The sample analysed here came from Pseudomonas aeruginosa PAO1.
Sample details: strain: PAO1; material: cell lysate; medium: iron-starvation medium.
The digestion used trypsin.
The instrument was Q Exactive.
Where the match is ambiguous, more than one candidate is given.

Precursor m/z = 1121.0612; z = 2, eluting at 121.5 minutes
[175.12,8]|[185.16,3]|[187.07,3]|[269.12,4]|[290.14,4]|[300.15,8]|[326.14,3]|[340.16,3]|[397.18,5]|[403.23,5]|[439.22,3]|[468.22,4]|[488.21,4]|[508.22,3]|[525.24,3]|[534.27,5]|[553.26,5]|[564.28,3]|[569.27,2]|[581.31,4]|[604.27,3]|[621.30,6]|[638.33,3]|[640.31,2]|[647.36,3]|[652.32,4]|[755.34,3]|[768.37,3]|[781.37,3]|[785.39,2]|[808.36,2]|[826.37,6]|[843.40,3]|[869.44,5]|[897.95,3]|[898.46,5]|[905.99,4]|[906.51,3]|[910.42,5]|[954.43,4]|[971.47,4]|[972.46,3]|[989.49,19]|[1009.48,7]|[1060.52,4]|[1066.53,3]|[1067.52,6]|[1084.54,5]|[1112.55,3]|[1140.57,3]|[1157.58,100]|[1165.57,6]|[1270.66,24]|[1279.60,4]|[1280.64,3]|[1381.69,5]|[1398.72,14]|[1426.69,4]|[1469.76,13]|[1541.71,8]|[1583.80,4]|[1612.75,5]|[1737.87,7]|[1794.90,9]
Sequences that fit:
1. GELFGPGNAQLPAPNMLMIDR (confidence 0.99)
PTMs: none
Elemental formula: C98H157N27O29S2
Calculated mass: 2240.1082 Da
Matched intensity: 72%
Backbone bonds with an ion: 16 of 20
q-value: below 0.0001
Organism: Pseudomonas aeruginosa
Observed mass: 2240.108 Da
Identified fragments: y10 1157.58, y11 1270.66, y8 989.49, y12 1398.72, y13 1469.76, y17 1794.90, b3 300.15, y1 175.12, y16 1737.87, b9-NH3 826.37, b11-NH3 1067.52, y16^2 869.44, y17^2 isotope 898.46, y4 534.27, y12-NH3 1381.69, b11 1084.54, y3 403.23, internal PGNAQL 581.31, y14 1583.80, b10-NH3 954.43, internal PGN 269.12, y9 1060.52, y2 290.14, internal PGNAQ 468.22, b9 843.40, y17^2 897.95, internal GPGN 326.14, precursor-NH3^2 1112.55, y5 647.36, b11-H2O 1066.53, internal PGNA 340.16, b2 187.07, y8-NH3 972.46, b7-H2O 640.31